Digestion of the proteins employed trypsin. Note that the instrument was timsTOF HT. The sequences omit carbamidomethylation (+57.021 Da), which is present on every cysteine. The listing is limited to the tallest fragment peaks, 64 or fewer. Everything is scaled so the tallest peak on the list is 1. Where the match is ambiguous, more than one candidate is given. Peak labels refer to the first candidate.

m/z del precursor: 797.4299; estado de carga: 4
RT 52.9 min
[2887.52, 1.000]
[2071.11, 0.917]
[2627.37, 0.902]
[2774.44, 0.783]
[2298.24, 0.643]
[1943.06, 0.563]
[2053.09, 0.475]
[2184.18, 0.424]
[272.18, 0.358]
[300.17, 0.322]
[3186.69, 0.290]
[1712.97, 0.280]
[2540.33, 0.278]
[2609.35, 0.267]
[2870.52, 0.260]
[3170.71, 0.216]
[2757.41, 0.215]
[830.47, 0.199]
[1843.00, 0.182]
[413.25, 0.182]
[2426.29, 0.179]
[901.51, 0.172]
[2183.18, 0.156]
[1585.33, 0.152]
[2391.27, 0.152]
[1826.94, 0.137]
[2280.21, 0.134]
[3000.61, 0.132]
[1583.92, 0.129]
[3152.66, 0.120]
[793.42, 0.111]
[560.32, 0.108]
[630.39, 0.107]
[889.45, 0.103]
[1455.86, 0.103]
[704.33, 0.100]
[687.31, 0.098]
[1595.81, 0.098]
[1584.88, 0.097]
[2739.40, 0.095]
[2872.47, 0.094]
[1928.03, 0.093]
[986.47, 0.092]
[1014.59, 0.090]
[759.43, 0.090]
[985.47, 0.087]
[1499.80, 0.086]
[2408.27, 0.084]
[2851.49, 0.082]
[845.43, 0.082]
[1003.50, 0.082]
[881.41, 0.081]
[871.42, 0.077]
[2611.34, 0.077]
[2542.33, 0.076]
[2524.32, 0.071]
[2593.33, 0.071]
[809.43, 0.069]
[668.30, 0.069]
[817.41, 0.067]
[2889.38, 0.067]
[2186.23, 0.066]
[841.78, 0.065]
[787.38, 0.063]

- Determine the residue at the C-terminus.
  That is lysine (K).

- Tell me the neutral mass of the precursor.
  (m/z − 1.00728) × 4 = 3185.690 Da.

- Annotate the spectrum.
  a2 = 272.18, b2 = 300.17, b3 = 413.25, b4 = 560.32, y5 = 630.39, y6 = 759.43, y21^3+ = 809.43, y7 = 830.47, b7 = 889.45, y8 = 901.51, b8-H2O = 985.47, b8-NH3 = 986.47, b8 = 1003.50, y9 = 1014.59, y13 = 1455.86, y14 = 1583.92, y15 = 1712.97, y17 = 1943.06, y18-H2O = 2053.09, y18 = 2071.11, y19 = 2184.18, y20-H2O = 2280.21, y20 = 2298.24, y21-H2O = 2408.27, y21 = 2426.29, y22 = 2540.33, y23-H2O = 2609.35, y23 = 2627.37, y24-NH3 = 2757.41, y24 = 2774.44, y25-NH3 = 2870.52, y25 = 2887.52, y26 = 3000.61, parent = 3186.69

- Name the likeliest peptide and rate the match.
  1. WLLFSNQNIQTEEQAKEILAAEKNQLK, 0.99

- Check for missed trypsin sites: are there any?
  2, located after K16 and K23.

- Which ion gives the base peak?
  m/z 2887.52 is labelled y25, which refers to the last 25 residues (LFSNQNIQTEEQAKEILAAEKNQLK), charge 1+.

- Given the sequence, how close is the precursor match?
  theoretical_mz=797.4253; error=+5.8 ppm.